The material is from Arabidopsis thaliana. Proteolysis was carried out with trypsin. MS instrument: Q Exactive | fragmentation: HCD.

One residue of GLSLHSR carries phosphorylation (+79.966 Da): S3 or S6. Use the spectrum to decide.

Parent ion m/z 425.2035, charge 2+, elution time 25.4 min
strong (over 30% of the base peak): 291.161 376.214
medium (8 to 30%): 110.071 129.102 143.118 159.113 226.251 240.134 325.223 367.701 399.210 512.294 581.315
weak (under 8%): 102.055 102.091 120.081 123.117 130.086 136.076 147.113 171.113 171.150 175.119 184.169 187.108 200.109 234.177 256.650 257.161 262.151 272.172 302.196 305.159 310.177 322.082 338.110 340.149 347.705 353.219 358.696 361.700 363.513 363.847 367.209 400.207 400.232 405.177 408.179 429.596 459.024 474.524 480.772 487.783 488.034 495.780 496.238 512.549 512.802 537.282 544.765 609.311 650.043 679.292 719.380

Site = S3; peptide = GLS[+79.9663]LHSR. Ion(s) y2 at 262.151, y3 at 399.210 and y4 at 512.294: match for S3, no match for S6.

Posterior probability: 99%
Interpreted peaks:
| m/z | ion |
|---|---|
| 110.071 | immonium H |
| 143.118 | a2 |
| 171.113 | b2 |
| 175.119 | y1 |
| 240.134 | b3-98 |
| 256.650 | y4^2 |
| 262.151 | y2 |
| 291.161 | y5-98^2 |
| 338.110 | b3 |
| 340.149 | y5^2 |
| 347.705 | y6-98^2 |
| 353.219 | b4-98 |
| 376.214 | precursor-98^2 |
| 399.210 | y3 |
| 512.294 | y4 |
| 581.315 | y5-98 |
| 679.292 | y5 |